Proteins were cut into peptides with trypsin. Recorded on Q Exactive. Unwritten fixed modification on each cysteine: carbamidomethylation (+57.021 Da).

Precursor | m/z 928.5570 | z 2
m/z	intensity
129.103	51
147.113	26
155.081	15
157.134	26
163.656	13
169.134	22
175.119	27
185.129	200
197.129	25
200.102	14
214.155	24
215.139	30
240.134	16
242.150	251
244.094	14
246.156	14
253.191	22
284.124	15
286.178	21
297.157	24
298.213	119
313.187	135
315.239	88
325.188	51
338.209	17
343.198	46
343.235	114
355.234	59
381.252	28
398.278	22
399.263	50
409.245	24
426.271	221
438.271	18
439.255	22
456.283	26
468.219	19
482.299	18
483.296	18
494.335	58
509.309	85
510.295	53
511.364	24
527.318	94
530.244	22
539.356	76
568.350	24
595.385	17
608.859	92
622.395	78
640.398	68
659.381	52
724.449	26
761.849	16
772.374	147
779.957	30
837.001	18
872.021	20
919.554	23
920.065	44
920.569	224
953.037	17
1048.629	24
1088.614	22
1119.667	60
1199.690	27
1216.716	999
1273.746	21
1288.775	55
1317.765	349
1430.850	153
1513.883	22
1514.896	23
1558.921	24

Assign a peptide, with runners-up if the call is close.
LALQLTPAQPVRPQPVK
Match probability: 99%

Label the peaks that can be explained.
147.113: y1 +K
343.235: y3 +PV
568.350: y5 +PQ
724.449: y6 +R
920.569: y8 +PV
1048.629: y9 +Q
1119.667: y10 +A
1216.716: y11 +P
608.859: y11++
1317.765: y12 +T
659.381: y12++
1430.850: y13 +L
1558.921: y14 +Q
779.957: y14++
872.021: y16++ +AL
185.129: b2 +LA
298.213: b3 +L
426.271: b4 +Q
539.356: b5 +L
640.398: b6 +T
1288.775: b12
1513.883: b14 +PQ
129.103: y1-H2O
1199.690: y11-NH3
409.245: b4-NH3
622.395: b6-H2O
157.134: a2
398.278: a4
511.364: a5
919.554: p-H2O++
169.134: int. PV-CO
197.129: int. PV
200.102: int. AQ
214.155: int. LQ-CO
215.139: int. LT
242.150: int. LQ
297.157: int. PAQ
313.187: int. ALQ
325.188: int. QPV
343.198: int. QLT
355.234: int. LQL
456.283: int. LQLT
1514.896: b14 isotope

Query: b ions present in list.
b2, b3, b4, b5, b6, b12 and b14.

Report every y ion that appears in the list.
y1, y3, y5, y6, y8, y9, y10, y11, y12, y13, y14 and y16.